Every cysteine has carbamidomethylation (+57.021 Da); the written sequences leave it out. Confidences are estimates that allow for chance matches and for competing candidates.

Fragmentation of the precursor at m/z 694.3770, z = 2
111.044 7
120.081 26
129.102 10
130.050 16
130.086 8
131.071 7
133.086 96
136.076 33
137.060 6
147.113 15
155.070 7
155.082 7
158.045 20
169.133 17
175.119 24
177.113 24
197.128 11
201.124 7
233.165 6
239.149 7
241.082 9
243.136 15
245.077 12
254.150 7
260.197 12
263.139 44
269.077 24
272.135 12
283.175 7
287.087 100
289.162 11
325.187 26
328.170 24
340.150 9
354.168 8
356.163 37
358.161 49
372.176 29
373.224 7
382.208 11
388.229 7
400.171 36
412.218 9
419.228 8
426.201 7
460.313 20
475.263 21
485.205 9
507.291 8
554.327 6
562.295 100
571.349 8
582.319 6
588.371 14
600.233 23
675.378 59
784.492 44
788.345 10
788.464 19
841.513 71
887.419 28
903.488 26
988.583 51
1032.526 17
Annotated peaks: 287.09: b2, 841.51: y8, 988.58: y9, 784.49: y7, 400.17: b3, 372.18: a3, 325.19: internal-PVQ, 120.08: Imm-F, 269.08: b2-H2O, 460.31: y4, 158.05: b1, 130.05: a1, 147.11: y1, 588.37: y5, 260.20: y2, 382.21: internal-GPVQ, 129.10: y1-H2O, 412.22: internal-PVQS, 130.09: y1-NH3, 571.35: y5-NH3, 254.15: internal-GPV
Ranking:
1. [Formyl]-EEIFGPVQSILK 0.90
Modifications: formylation on the N-terminus
Calculated mass: 1386.7395 Da
Precursor mass error: -0.0 ppm
Explained intensity: 39%
Cleavages seen: 9 of 11
Neutral mass: 1386.739 Da

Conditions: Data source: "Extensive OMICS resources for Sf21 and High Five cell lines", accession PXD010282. The study covers Spodoptera frugiperda and Trichoplusia ni. Sample details: strain: Sf21; material: cells; extract: tryptic peptides, high pH reversed-phase prefractionated; method: MaxQuant Andromeda peak list, HCD FTMS. Protein cleavage by trypsin. Note that fragments of known charge are reported as if singly charged.